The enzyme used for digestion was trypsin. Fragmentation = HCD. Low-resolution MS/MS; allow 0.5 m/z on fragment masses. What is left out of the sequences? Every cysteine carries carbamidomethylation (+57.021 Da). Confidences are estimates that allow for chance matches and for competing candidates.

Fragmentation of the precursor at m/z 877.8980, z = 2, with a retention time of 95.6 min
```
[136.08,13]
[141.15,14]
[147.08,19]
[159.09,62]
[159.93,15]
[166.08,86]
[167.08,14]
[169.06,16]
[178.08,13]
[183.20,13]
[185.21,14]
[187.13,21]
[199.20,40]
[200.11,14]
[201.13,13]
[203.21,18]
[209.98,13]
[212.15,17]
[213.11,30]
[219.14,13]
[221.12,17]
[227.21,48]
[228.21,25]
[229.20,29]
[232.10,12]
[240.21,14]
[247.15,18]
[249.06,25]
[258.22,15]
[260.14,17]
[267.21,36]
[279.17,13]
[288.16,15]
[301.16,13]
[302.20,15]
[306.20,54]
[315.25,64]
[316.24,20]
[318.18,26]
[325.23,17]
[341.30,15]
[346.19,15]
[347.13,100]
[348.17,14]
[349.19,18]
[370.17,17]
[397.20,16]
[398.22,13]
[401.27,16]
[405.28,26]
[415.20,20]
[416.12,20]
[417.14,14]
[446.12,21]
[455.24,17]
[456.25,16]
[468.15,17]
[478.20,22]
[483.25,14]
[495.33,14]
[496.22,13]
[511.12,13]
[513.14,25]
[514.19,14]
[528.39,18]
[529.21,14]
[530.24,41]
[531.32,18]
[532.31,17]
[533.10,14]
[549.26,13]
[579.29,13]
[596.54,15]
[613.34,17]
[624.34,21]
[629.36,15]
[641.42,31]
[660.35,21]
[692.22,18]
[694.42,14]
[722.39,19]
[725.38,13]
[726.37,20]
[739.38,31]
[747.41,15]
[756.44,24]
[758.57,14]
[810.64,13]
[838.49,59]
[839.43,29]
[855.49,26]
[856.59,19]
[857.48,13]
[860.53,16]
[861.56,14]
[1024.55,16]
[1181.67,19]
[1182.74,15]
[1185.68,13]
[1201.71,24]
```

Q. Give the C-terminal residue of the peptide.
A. Phenylalanine (F).

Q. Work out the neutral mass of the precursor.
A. Taking the proton mass 1.00728 off the m/z and then multiplying by 2 gives 1753.781 Da.

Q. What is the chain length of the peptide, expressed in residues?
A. 15 residues in total.

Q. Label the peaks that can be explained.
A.
159.09  imm(W)
166.08  y1
199.20  a2
227.21  b2
267.21  y2
306.20  y3-H2O
341.30  b3
405.28  y4-H2O
455.24  b4
624.34  b5-NH3
641.42  b5
722.39  y7-H2O
739.38  b6-NH3
756.44  b6
838.49  b7-NH3
839.43  b7-NH3 13C
855.49  b7

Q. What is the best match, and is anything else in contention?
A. LLNNWDVCADMVGTF, 0.99

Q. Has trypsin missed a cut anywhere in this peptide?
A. There are none.

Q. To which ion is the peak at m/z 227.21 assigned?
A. That's b2 at m/z 227.21, in other words the first 2 residues (LL), charge 1+.

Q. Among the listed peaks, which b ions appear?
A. b2, b3, b4, b5, b6 and b7.

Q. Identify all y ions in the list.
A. y1 and y2.